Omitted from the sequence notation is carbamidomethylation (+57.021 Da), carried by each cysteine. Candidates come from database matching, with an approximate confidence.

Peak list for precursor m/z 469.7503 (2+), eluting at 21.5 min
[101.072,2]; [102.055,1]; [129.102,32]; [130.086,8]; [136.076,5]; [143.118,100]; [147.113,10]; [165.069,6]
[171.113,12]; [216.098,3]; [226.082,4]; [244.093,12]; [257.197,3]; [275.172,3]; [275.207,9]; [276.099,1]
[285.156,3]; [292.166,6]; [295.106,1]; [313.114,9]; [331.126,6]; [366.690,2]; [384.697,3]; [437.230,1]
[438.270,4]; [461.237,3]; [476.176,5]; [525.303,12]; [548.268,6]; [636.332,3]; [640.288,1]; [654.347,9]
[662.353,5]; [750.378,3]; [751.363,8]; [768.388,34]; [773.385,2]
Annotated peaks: 147.113 [y1 +K] | 275.207 [y2 +K] | 438.270 [y3 +Y] | 525.303 [y4 +S] | 654.347 [y5 +E] | 768.388 [y6 +N] | 384.697 [y6++] | 171.113 [b2 +GI] | 285.156 [b3 +N] | 129.102 [y1-H2O] | 130.086 [y1-NH3] | 257.197 [y2-H2O] | 636.332 [y5-H2O] | 750.378 [y6-H2O] | 751.363 [y6-NH3] | 143.118 [a2] | 461.237 [parent-NH3++] | 216.098 [internal NE-CO] | 226.082 [internal NE-H2O] | 244.093 [internal NE] | 292.166 [internal YK] | 313.114 [internal NES-H2O] | 331.126 [internal NES] | 102.055 [immonium E] | 136.076 [immonium Y]
Assignment: GINESYKK
Estimated probability: 0.99
Monoisotopic mass: 937.4869 Da | Precursor mass error: -0.9 ppm | Intensity explained: 90% | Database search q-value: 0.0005 | Protein: Palmitoyl-protein thioesterase 1 (PPT1, P50897) | Protein's organism: Homo sapiens | Measured neutral mass: 937.486 Da | Order not shown by the fragments: G1-I2

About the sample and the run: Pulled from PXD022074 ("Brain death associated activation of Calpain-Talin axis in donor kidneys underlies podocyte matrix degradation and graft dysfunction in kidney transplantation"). The sample comes from Homo sapiens. Recorded for this sample: run type: fraction series; material: kidney cortex biopsy, pooled; fraction: gel slice 17. Proteolysis was carried out with trypsin. Which instrument? Q Exactive HF.